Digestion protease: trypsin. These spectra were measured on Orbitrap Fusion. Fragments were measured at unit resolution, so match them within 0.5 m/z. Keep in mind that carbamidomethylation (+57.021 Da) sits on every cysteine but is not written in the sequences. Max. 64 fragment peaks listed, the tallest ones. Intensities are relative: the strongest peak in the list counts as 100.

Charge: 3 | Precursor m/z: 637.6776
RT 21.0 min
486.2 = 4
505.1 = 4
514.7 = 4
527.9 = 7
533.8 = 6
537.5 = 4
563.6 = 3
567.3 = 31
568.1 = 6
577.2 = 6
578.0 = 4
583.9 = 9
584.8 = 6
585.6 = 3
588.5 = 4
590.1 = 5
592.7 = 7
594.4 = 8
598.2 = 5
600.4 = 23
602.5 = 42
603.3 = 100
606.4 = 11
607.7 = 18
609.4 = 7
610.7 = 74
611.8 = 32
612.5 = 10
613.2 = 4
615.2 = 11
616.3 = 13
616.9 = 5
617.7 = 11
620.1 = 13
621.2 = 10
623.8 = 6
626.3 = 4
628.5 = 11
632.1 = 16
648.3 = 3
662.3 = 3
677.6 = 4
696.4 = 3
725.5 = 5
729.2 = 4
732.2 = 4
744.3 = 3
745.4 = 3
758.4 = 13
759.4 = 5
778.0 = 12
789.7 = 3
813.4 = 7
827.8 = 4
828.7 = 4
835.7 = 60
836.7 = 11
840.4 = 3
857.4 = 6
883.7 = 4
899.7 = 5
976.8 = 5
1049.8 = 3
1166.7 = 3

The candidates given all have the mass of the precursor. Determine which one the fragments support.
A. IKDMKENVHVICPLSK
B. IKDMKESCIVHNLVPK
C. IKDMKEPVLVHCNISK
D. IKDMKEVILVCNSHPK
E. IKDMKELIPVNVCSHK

Choice C (IKDMKEPVLVHCNISK). Count of matched b and y ions: 9 for A, 9 for B, 15 for C, 10 for D and 10 for E.

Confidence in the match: 0.99
Fragment annotation:
mz,ion
527.9,b9^2+
583.9,y10^2+
616.3,b5
632.1,prec-18^3+
648.3,y11^2+
758.4,y6
759.4,y6 13C
778.0,y13^2+
835.7,y14^2+
857.4,y7
1166.7,y10